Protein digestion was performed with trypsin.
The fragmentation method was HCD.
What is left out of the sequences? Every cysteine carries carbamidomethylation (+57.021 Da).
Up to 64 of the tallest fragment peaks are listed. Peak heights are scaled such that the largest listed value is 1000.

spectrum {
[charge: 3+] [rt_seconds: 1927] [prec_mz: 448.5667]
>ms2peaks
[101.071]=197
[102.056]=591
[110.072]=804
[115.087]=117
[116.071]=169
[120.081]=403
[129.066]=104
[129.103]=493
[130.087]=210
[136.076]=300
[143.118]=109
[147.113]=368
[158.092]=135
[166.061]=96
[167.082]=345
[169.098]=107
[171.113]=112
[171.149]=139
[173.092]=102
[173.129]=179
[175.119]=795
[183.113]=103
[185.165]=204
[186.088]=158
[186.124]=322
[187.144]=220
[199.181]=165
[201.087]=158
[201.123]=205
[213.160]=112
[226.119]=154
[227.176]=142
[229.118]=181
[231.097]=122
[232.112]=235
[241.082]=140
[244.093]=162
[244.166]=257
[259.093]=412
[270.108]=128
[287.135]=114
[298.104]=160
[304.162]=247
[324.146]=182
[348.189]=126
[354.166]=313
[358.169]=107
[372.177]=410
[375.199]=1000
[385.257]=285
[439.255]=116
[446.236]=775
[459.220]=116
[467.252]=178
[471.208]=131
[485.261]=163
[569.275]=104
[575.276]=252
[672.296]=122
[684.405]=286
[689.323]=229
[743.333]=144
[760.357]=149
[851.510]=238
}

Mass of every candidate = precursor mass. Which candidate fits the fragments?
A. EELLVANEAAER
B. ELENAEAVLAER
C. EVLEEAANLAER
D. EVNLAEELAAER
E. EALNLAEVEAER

Best fit: A

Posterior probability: 0.99
Fragment annotation:
375.199	y3
175.119	y1
446.236	y4
102.056	a1
259.093	b2
372.177	b3
354.166	b3-H2O
575.276	y5
304.162	y2
689.323	y6
185.165	int(LV-CO)
467.252	b4-H2O
199.181	int(LL-CO)
485.261	b4
244.093	int(NE)
186.088	int(AN)
201.087	int(EA)
760.357	y7
743.333	y7-NH3
227.176	int(LL)
241.082	b2-H2O
158.092	y1-NH3
231.097	a2
672.296	y6-NH3
287.135	y2-NH3
213.160	int(LV)
171.113	int(VA)
143.118	int(VA-CO)
358.169	y3-NH3
173.092	int(EA-CO)